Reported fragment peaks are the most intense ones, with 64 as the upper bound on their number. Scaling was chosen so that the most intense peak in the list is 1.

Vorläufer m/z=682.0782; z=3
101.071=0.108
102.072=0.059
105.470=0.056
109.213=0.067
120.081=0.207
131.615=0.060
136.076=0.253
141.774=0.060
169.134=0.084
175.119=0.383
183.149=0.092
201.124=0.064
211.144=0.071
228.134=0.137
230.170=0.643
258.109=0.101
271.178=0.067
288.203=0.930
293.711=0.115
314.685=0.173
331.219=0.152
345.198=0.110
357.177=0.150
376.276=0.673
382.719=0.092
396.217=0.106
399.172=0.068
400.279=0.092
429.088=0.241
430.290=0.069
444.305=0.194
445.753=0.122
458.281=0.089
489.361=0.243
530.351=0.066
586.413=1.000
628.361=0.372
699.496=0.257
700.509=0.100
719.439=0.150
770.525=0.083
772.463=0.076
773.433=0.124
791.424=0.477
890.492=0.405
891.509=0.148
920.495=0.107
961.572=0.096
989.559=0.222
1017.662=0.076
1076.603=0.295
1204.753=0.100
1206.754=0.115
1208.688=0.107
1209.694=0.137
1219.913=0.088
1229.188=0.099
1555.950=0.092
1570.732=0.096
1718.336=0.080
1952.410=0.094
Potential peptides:
#1 (+229.16)-GVNQYVVQEVLPIK(+229.16) - 99%
Calculated mass: 2043.2134 Da | Intensity explained: 45% | Cleavages seen: 8 of 13 | Protein match: Condensin complex subunit 1 (Ncapd2, A6ILS7) | Position in protein: 22-35 | Precursor neutral mass: 2043.213 Da
Matched peaks:
101.071=0.108 imm. Q
102.072=0.059 n/a
105.470=0.056 n/a
109.213=0.067 n/a
120.081=0.207 n/a
131.615=0.060 n/a
136.076=0.253 imm. Y
141.774=0.060 n/a
169.134=0.084 n/a
175.119=0.383 n/a
183.149=0.092 n/a
201.124=0.064 n/a
211.144=0.071 n/a
228.134=0.137 n/a
230.170=0.643 whole tag
258.109=0.101 n/a
271.178=0.067 n/a
288.203=0.930 n/a
293.711=0.115 y3++
314.685=0.173 n/a
331.219=0.152 n/a
345.198=0.110 n/a
357.177=0.150 internal VQE
376.276=0.673 y1
382.719=0.092 n/a
396.217=0.106 n/a
399.172=0.068 n/a
400.279=0.092 n/a
429.088=0.241 n/a
430.290=0.069 n/a
444.305=0.194 n/a
445.753=0.122 n/a
458.281=0.089 n/a
489.361=0.243 y2
530.351=0.066 n/a
586.413=1.000 y3
628.361=0.372 b4
699.496=0.257 y4
700.509=0.100 n/a
719.439=0.150 n/a
770.525=0.083 n/a
772.463=0.076 n/a
773.433=0.124 n/a
791.424=0.477 b5
890.492=0.405 b6
891.509=0.148 n/a
920.495=0.107 n/a
961.572=0.096 a7
989.559=0.222 b7
1017.662=0.076 n/a
1076.603=0.295 n/a
1204.753=0.100 n/a
1206.754=0.115 n/a
1208.688=0.107 n/a
1209.694=0.137 n/a
1219.913=0.088 n/a
1229.188=0.099 n/a
1555.950=0.092 n/a
1570.732=0.096 n/a
1718.336=0.080 n/a
1952.410=0.094 n/a

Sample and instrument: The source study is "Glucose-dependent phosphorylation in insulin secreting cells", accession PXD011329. The sample analysed here came from Rattus norvegicus. The sample: strain: INS-1E; material: cell lysate; medium: Krebs-Ringer bicarbonate HEPES buffer; multiplexed conditions: high glucose 16.7 mM and low glucose 2.5 mM at 5, 30 and 60 min. Proteolytic enzyme: trypsin. Instrument: LTQ Orbitrap Elite.